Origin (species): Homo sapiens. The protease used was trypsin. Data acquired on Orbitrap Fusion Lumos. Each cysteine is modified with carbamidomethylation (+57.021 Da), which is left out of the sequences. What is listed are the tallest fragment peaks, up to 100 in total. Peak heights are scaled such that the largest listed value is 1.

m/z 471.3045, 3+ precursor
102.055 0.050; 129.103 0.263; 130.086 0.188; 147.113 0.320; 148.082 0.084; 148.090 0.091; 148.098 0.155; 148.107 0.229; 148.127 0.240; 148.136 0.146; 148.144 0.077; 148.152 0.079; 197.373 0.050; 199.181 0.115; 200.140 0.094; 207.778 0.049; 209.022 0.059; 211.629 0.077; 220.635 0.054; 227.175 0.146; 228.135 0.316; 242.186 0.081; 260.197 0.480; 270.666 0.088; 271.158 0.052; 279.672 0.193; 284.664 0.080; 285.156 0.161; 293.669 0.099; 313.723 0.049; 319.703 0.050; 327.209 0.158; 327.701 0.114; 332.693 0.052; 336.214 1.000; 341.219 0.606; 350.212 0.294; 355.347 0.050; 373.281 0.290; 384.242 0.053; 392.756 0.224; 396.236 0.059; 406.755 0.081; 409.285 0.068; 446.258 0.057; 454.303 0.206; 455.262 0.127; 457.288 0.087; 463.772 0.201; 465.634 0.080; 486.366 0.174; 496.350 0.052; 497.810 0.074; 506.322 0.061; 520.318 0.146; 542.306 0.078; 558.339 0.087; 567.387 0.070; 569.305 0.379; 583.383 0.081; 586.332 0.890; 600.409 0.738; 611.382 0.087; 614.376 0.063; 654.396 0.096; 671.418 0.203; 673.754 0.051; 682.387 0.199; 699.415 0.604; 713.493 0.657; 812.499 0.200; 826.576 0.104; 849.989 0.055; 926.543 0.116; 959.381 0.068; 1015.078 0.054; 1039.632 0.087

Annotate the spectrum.
147.113 -> y1, 260.197 -> y2, 373.281 -> y3, 486.366 -> y4, 600.409 -> y5, 713.493 -> y6, 826.576 -> y7, 457.288 -> b4, 586.332 -> b5, 293.669 -> b5++, 699.415 -> b6, 350.212 -> b6++, 812.499 -> b7, 406.755 -> b7++, 926.543 -> b8, 463.772 -> b8++, 1039.632 -> b9, 520.318 -> b9++, 129.103 -> y1-H2O, 130.086 -> y1-NH3, 242.186 -> y2-H2O, 583.383 -> y5-NH3, 220.635 -> b4-NH3++, 569.305 -> b5-NH3, 284.664 -> b5-H2O++, 285.156 -> b5-NH3++, 682.387 -> b6-NH3, 455.262 -> b8-NH3++, 558.339 -> a5, 671.418 -> a6, 465.634 -> prec-NH3+++, 199.181 -> int. IL-CO, 200.140 -> int. LN-CO, 227.175 -> int. IL, 228.135 -> int. LN, 341.219 -> int. ILN, 454.303 -> int. ILNL, 102.055 -> Imm-E

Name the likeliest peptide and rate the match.
  KRATEILNLLLK (confidence 0.99)

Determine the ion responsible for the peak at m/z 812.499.
The peak at m/z 812.499 is b7: the first 7 residues (KRATEIL), charge 1+.

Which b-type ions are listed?
b4, b5, b6, b7, b8 and b9.